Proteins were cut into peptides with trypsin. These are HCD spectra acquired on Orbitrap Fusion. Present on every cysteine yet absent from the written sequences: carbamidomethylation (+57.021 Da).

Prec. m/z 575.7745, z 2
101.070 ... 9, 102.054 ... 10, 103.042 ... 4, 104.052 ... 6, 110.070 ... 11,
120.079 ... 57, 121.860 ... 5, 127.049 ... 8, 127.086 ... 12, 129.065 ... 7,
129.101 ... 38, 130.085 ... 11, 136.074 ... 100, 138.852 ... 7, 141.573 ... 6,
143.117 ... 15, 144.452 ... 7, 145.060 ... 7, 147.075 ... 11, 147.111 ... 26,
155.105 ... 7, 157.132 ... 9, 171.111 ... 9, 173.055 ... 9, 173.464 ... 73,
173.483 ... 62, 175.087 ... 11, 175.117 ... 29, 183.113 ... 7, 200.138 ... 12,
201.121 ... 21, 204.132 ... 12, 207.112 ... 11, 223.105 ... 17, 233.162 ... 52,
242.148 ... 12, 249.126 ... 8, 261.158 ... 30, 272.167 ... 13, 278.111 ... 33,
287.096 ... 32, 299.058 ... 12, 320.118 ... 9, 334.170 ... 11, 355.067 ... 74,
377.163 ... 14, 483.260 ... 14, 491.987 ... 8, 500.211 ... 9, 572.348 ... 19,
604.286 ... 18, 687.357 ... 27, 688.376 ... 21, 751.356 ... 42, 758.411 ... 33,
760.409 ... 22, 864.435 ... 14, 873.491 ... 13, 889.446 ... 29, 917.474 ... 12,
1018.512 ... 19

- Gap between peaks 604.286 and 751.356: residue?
  The gap amounts to 147.070; the matching residue is phenylalanine (F) at residue mass 147.068.

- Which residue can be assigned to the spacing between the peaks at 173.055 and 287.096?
  The gap equals 114.041 and corresponds to asparagine (N), which has a residue mass of 114.043.

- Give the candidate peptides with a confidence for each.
    DGNIFNIDDK, firm, 99%

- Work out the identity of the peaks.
  m/z 147.111: y1
m/z 377.163: y3
m/z 604.286: y5
m/z 751.356: y6
m/z 864.435: y7
m/z 173.055: b2
m/z 287.096: b3
m/z 129.101: y1-18
m/z 130.085: y1-17
m/z 145.060: a2
m/z 120.079: F immonium

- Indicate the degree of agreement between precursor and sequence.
  Compared with the calculated m/z (575.7724), the error amounts to +3.7 ppm.